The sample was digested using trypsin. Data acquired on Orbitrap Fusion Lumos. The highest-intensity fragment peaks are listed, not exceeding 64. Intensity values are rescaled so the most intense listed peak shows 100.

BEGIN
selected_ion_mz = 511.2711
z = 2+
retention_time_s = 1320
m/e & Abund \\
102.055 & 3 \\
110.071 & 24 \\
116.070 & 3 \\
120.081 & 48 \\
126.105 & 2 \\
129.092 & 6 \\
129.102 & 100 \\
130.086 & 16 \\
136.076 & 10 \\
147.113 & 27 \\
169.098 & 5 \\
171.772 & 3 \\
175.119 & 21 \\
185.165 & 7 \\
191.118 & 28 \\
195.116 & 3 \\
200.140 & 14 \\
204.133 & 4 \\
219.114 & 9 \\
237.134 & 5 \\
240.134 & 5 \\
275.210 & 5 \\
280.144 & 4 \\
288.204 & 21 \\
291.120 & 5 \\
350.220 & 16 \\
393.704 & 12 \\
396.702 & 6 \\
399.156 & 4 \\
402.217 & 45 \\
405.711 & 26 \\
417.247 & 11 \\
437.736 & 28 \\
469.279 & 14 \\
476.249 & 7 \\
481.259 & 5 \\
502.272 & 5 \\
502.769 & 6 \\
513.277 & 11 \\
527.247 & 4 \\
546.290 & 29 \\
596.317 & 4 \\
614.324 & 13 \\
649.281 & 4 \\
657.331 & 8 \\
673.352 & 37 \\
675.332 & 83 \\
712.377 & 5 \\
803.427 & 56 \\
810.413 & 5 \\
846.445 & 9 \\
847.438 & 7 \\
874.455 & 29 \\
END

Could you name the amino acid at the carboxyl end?
R = arginine.

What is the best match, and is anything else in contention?
FAKEEELR
P(correct): 99%
Lower-ranked matches: none in contention

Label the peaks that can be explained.
102.055 (imm. E); 120.081 (imm. F); 175.119 (y1); 191.118 (a2); 200.140 (internal AK); 219.114 (b2); 288.204 (y2); 393.704 (y6-NH3²⁺); 402.217 (y6²⁺); 417.247 (y3); 437.736 (y7²⁺); 476.249 (b4); 546.290 (y4); 675.332 (y5); 803.427 (y6)

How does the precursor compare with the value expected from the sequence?
m/z calculated: 511.2693. Resulting error: +3.6 ppm.